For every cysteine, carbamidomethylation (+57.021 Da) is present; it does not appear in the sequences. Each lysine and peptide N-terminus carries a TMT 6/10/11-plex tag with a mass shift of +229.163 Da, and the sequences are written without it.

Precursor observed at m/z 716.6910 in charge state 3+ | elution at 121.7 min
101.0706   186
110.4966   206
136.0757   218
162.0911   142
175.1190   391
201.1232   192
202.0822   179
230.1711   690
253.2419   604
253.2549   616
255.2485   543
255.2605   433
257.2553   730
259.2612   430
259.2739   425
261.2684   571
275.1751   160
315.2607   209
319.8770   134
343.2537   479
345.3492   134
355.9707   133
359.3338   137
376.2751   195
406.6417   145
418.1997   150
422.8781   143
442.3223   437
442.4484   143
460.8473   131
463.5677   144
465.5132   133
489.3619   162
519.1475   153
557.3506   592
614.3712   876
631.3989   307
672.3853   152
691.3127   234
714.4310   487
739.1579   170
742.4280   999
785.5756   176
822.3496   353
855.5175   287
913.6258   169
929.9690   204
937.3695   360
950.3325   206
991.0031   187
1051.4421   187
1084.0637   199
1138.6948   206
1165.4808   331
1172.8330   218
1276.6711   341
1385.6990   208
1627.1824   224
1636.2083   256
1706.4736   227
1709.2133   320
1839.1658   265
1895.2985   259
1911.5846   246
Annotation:
  175.12 y(1) +R
  691.31 y(6)
  822.35 y(7) +M
  937.37 y(8) +D
  1165.48 y(10) +DI
  343.25 b(1) +I
  442.32 b(2) +V
  557.35 b(3) +N[Deamidated]
  614.37 b(4) +G
  742.43 b(5) +Q
  855.52 b(6) +L
  315.26 a(1)
  714.43 a(5)
  101.07 imm Q
  230.17 cleaved tag
Rank 1: IVN[Deamidated]GQLQDIDMNSNSNR, 0.99
Calculated mass: 2147.0480 Da
Error: +1.5 ppm
Bond coverage: 11 of 16
Measured neutral mass: 2147.051 Da
Residues whose order the peaks leave open: D8-I9, N12-N16

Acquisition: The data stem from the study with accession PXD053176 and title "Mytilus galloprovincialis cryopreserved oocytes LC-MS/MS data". The sample was taken from Mytilus galloprovincialis. Sample conditions: material: oocytes; multiplexed conditions: seawater control, DMSO 1.5 M, ethylene glycol 1.5 M, each cryoprotectant with flash freezing or monitored slow freezing; fraction: 2. Peptides were generated by digestion with trypsin. The instrument was LTQ Orbitrap Elite.